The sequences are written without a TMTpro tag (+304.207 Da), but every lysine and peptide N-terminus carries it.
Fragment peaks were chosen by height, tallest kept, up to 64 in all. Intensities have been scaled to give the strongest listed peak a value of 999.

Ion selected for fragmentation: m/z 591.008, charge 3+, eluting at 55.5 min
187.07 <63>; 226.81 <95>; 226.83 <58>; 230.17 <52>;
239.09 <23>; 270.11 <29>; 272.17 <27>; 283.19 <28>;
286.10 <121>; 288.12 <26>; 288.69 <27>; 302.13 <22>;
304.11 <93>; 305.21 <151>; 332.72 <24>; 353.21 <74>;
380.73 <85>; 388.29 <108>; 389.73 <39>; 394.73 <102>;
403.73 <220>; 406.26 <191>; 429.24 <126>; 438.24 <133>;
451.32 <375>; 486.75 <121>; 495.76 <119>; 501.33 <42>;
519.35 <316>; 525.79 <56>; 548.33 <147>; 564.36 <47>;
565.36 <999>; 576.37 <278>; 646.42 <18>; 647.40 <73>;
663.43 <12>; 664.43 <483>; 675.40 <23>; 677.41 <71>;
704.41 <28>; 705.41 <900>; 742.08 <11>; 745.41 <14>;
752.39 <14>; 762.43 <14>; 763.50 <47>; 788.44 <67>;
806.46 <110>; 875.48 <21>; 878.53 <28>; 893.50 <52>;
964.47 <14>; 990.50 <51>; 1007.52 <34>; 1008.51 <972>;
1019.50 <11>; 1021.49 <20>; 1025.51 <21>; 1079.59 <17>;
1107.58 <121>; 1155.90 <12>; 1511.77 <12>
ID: TLGETSDVVNK
Match confidence: very high, 99%
Runners-up: none
Modifications: only the fixed ones; Formula: C64[13C]14H133N15[15N]4O26; Calculated monoisotopic mass: 1770.0020 Da; Source protein: Histidine--tRNA ligase (hisS, P60913); Protein positions: 55-65; Species: Bdellovibrio bacteriovorus
Fragment annotation:
451.32 → y1
565.36 → y2
283.19 → y2²⁺
664.43 → y3
332.72 → y3²⁺
763.50 → y4
878.53 → y5
406.26 → b1
519.35 → b2
576.37 → b3
705.41 → b4
806.46 → b5
893.50 → b6
1008.51 → b7
1107.58 → b8
548.33 → y2-NH3
646.42 → y3-H2O
647.40 → y3-NH3
501.33 → b2-H2O
788.44 → b5-H2O
875.48 → b6-H2O
990.50 → b7-H2O
677.41 → a4
1079.59 → a8
187.07 → internal GE
270.11 → internal GET-H2O
286.10 → internal TSD-H2O
288.12 → internal GET
302.13 → internal SDV
304.11 → internal TSD
305.21 → cleaved tag

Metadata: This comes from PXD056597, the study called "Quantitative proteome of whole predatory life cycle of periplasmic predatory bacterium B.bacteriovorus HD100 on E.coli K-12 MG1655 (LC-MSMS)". Species: Bdellovibrio bacteriovorus HD100. Digest: trypsin. The instrument used was Orbitrap Fusion Lumos.